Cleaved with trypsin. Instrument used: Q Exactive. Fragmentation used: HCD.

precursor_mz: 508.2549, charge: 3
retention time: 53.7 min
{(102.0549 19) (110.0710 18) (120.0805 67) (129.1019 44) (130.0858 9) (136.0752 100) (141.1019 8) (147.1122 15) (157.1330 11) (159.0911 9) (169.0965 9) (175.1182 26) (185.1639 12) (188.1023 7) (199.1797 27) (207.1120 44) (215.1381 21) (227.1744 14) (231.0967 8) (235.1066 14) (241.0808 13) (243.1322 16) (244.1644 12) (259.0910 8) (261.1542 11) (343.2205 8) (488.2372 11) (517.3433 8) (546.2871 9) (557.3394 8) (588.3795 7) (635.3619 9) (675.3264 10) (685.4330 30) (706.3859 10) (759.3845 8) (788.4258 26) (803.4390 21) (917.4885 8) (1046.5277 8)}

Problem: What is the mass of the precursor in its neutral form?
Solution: 1521.743 Da. Working: subtract the proton mass 1.00728 from the m/z, then multiply by 3.

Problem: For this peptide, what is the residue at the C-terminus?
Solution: It is lysine (K).

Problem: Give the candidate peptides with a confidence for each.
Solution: AYLEEECPATLRK
Reliability: very strong, 99%
Also possible: nothing close

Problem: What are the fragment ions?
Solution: 147.1122 (y1), 517.3433 (y4), 588.3795 (y5), 685.4330 (y6), 343.2205 (y6(2+)), 917.4885 (y8), 1046.5277 (y9), 235.1066 (b2), 129.1019 (y1-H2O), 130.0858 (y1-NH3), 207.1120 (a2), 102.0549 (immonium E), 136.0752 (immonium Y)